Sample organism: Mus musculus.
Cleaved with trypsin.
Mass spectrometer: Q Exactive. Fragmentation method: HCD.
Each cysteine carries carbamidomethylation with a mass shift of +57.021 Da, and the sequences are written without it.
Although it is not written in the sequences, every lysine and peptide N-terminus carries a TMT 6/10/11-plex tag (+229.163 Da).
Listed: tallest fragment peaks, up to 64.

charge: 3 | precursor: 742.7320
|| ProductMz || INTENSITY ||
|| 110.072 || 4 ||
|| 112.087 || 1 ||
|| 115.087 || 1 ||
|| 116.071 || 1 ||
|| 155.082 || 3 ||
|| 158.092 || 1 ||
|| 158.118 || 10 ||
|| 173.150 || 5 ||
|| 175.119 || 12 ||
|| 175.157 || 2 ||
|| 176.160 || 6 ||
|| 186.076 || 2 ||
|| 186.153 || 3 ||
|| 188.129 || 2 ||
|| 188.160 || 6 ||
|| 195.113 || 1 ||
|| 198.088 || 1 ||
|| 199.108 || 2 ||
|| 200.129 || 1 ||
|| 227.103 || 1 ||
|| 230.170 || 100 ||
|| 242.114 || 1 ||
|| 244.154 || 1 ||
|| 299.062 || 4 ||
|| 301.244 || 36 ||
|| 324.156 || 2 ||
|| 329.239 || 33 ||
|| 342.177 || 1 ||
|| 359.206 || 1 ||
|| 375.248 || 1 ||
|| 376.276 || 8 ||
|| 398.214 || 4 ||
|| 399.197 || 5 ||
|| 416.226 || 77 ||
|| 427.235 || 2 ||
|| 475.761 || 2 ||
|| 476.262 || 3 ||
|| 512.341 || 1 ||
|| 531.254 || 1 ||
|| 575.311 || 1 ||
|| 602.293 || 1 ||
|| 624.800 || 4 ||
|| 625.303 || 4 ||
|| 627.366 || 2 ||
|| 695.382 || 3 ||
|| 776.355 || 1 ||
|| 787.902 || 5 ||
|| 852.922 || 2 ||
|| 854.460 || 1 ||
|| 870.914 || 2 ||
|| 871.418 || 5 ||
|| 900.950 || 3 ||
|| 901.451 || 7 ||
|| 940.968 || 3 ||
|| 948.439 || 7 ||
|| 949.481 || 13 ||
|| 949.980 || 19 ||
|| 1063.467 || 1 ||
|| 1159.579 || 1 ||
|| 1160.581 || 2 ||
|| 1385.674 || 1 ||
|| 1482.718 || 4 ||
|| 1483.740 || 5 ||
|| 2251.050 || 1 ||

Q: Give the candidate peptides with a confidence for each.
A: VPPEGPKDTASSAN[+0.9840]GPSR, probability 0.99

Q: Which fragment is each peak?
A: 112.087: R-NH3 immonium, 155.082: int. GP, 158.092: y1-NH3, 175.119: y1, 195.113: int. PP, 199.108: int. PE-CO, 227.103: int. PE, 230.170: cleaved tag, 242.114: int. GPS, 301.244: a1, 324.156: int. PPE, 329.239: b1, 342.177: y3-NH3, 359.206: y3, 398.214: y4-H2O, 399.197: y4-NH3, 416.226: y4, 512.341: int. GPK, 531.254: y5, 602.293: y6, 627.366: int. GPKD, 776.355: y8, 787.902: y14++, 900.950: y16++, 901.451: y16++ isotope, 940.968: y17-NH3++, 948.439: y10, 949.481: y17++, 949.980: y17++ isotope, 1063.467: y11

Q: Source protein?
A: BAG family molecular chaperone regulator 3 (Bag3, Q9JLV1), residues 56 to 73.

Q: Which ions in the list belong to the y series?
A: y1, y3, y4, y5, y6, y8, y10, y11, y14, y16 and y17.